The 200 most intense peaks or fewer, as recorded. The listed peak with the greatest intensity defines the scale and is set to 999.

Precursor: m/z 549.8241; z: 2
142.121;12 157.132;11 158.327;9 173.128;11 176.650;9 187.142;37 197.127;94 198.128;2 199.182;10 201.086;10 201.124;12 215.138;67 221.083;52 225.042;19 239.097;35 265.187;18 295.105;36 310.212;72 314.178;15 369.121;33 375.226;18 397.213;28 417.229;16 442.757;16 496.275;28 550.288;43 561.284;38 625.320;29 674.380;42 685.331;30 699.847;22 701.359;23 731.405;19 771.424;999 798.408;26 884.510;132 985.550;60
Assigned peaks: 187.142 (a2), 197.127 (b2-H2O), 215.138 (b2), 310.212 (b3-H2O), 375.226 (y3), 442.757 (y8(2+)), 496.275 (int(PLADV)), 561.284 (y5), 625.320 (int(PLADVE)), 674.380 (y6), 771.424 (y7), 884.510 (y8), 985.550 (y9)
Candidate peptides:
- ITIPLADVEK (high, 99%)
Mods: none | Formula: C50H87N11O16 | Precursor mass error: +0.4 ppm | Backbone bonds with an ion: 6 of 9 | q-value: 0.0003 | Precursor neutral mass: 1097.634 Da

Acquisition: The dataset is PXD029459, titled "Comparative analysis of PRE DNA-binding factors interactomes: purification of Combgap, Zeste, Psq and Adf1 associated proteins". Taxon: Drosophila melanogaster. Experimental condition: strain: S2 cells; material: nuclear extract; extract: immunoprecipitation eluate. The sample was digested using trypsin. Instrument | Orbitrap Fusion Lumos.